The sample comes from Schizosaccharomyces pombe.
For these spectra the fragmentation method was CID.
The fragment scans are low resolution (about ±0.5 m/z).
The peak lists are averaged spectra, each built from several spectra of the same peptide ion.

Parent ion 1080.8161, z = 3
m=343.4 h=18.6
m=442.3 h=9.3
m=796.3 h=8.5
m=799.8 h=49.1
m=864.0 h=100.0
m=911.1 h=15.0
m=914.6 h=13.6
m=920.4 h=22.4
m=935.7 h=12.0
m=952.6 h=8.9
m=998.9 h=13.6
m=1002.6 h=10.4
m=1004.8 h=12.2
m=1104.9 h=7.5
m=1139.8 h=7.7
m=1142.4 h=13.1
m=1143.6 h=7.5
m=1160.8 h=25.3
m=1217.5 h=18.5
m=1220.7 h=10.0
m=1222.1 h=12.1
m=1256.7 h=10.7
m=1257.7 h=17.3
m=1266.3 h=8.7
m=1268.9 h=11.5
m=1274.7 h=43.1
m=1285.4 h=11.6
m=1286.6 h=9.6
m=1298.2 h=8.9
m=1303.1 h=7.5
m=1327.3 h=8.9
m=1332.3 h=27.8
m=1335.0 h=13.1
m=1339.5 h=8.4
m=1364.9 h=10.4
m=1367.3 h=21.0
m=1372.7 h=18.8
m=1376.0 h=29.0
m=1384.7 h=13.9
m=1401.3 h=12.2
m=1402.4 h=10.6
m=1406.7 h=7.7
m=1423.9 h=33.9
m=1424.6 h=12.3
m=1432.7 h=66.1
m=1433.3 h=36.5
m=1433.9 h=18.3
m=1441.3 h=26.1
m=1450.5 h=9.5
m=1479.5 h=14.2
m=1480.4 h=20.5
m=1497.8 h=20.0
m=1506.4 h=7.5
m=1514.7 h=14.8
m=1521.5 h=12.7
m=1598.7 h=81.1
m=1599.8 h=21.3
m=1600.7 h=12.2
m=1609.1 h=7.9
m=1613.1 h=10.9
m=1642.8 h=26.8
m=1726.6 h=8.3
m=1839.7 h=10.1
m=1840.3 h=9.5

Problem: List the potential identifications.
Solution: ASAFNSDNDSNYDLKPEDDEVDEEVVPVK - firm

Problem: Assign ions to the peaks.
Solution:
  343.4 y(3)
  442.3 y(4)
  799.8 y(14)++
  864.0 y(15)++
  914.6 y(8)
  920.4 y(16)++
  1004.8 y(26)+++
  1217.5 y(21)++
  1257.7 y(11)
  1274.7 y(22)++
  1332.3 y(23)++
  1372.7 y(12)
  1376.0 y(24)++
  1423.9 y(25)-H2O++
  1432.7 y(25)++
  1506.4 y(26)++
  1514.7 b(14)
  1598.7 y(14)
  1599.8 y(14) isotope
  1642.8 b(15)

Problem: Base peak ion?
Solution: Peak at m/z 864.0, assigned y(15)++: the last 15 residues (KPEDDEVDEEVVPVK), charge 2+.